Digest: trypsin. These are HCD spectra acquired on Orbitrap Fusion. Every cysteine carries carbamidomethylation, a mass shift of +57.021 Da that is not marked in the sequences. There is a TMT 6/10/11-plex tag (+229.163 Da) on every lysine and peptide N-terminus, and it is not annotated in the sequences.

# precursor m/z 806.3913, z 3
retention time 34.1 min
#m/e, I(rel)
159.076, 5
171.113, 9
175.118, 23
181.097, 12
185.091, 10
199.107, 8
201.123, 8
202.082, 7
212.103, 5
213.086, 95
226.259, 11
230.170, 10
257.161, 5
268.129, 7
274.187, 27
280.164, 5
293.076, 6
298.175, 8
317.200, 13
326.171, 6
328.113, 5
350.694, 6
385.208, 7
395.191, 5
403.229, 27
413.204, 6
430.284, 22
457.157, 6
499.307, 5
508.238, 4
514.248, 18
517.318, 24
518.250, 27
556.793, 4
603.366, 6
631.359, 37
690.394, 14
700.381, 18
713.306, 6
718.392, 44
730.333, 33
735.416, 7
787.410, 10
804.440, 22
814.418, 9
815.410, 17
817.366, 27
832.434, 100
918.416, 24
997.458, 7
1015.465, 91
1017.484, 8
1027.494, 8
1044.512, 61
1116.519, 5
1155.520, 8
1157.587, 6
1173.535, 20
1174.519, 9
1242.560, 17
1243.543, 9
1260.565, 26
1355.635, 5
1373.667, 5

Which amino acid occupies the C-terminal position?
R (arginine).

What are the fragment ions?
y1 (175.118), y2 (274.187), y3 (403.229), y4 (518.250), y6 (730.333), y7 (817.366), y8 (918.416), y9 (1015.465), y9++ (508.238), y10 (1116.519), y11 (1173.535), y12 (1260.565), b1 (317.200), b2 (430.284), b3 (517.318), b4 (631.359), b5 (718.392), b6 (832.434), b8 (1044.512), b9 (1157.587), y2-NH3 (257.161), y6-NH3 (713.306), y9-H2O (997.458), y11-H2O (1155.520), y12-H2O (1242.560), y12-NH3 (1243.543), y13-H2O (1355.635), b3-H2O (499.307), b5-H2O (700.381), b6-H2O (814.418), b6-NH3 (815.410), b8-NH3 (1027.494), a4 (603.366), a5 (690.394), a6 (804.440), internal GT (159.076), internal TP-CO (171.113), internal TP-H2O (181.097), internal SP (185.091), internal TP (199.107), internal LS (201.123), internal SN (202.082), internal NP (212.103), internal PD (213.086), internal PDI (326.171), internal PDD (328.113), internal PDIS (413.204), internal PDDE (457.157), whole tag (230.170)

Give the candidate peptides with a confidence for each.
  SLSNSNPDISGTPTSPDDEVR | 0.99

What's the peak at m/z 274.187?
The ion y2 gives the peak at m/z 274.187; it corresponds to the last 2 residues (VR), charge 1+.